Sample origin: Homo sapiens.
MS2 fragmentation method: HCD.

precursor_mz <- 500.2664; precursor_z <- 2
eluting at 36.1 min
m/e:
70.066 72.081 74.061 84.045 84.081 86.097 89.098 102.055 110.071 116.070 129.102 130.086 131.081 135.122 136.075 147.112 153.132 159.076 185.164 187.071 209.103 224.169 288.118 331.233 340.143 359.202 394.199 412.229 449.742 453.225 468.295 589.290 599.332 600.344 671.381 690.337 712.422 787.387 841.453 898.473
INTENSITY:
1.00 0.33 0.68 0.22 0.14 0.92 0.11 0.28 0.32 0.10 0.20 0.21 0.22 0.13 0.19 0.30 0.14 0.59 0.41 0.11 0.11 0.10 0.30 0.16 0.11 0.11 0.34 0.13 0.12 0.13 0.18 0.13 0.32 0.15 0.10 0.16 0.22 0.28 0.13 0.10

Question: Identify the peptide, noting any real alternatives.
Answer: TGEIMHALK, probability 99%

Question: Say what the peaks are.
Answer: Imm-L/I at 86.097 | a_1 at 74.061 | b_2 at 159.076 | y_5 at 599.332 | Imm-H at 110.071 | b_3 at 288.118 | y_1 at 147.112 | Imm-E at 102.055 | a_2 at 131.081 | Imm-E-H2O at 84.045 | y_6 at 712.422 | y_1-NH3 at 130.086 | y_1-H2O at 129.102 | y_4 at 468.295 | y_3 at 331.233 | Imm-K-NH3 at 84.081 | int IMHA at 453.225 | y_7 at 841.453 | y_7-H2O^2 at 412.229 | y_8^2 at 449.742 | int HA at 209.103 | int MHA at 340.143 | int GE at 187.071 | y_8 at 898.473

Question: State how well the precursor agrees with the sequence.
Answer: The error is -3.7 ppm relative to the theoretical m/z of 500.2682.

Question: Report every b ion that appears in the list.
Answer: b2 and b3.

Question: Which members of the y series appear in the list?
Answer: y1, y3, y4, y5, y6, y7 and y8.